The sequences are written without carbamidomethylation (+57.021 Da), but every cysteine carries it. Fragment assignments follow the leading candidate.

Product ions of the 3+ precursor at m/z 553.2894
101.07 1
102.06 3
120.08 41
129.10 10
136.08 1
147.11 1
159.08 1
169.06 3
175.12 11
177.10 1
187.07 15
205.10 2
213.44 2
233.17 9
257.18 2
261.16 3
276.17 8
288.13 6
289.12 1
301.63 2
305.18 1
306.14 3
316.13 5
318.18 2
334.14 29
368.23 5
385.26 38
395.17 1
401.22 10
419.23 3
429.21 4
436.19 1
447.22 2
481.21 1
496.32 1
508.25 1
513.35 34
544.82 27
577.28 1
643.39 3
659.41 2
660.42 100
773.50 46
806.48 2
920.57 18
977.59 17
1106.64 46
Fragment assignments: 101.07 (imm(Q)), 102.06 (imm(E)), 120.08 (imm(F)), 129.10 (y1-H2O), 147.11 (y1), 305.18 (y3), 395.17 (b3), 508.25 (b4), 577.28 (b5-H2O), 659.41 (y6), 806.48 (y7)
Match: HQELSEQFLLQSAK
Confidence: good
PTMs: none
Chemical formula: C73H116N20O24
Calculated monoisotopic mass: 1656.8471 Da
Precursor error: -0.5 ppm
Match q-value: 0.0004
Observed mass: 1656.846 Da
Order not fixed by the main ion series: H1-E3, S5-Q7, L9-Q11, S12-A13

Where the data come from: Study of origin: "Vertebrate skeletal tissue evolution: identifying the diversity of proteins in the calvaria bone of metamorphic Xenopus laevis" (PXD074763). The biological material was derived from Xenopus laevis. Experimental condition: material: calvaria bone (frontoparietal); time: stage NF60 (metamorphic tadpole). The protease used was trypsin. The spectra were recorded on Q Exactive HF-X. Fragments with a clear isotope pattern were recalculated as singly charged ions.